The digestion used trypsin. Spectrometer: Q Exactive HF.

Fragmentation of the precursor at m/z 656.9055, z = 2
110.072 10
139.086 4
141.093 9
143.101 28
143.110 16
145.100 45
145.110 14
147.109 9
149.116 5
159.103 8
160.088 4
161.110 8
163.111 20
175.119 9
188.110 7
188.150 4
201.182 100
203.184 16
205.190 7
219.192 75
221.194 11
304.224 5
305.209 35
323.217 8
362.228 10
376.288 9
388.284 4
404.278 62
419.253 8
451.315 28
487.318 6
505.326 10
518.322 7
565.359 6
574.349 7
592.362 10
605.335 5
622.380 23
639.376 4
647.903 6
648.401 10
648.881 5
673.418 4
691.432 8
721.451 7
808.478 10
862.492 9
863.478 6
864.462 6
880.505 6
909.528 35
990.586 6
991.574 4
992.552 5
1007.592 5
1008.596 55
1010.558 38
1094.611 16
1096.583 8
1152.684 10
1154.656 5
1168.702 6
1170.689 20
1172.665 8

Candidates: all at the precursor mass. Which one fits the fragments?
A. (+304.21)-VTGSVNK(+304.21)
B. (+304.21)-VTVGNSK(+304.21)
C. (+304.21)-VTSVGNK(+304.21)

The answer is C. Matches among the b and y ions: 7 for A, 6 for B and 11 for C.

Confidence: 99%
Assignments:
y1: 451.315
y2: 565.359
y3: 622.380
y4: 721.451
y5: 808.478
y6: 909.528
b1: 404.278
b2: 505.326
b3: 592.362
b4: 691.432
b6: 862.492
b2-18: 487.318
b3-18: 574.349
b4-18: 673.418
a1: 376.288
parent-18^2: 647.903
parent-17^2: 648.401
intact tag: 305.209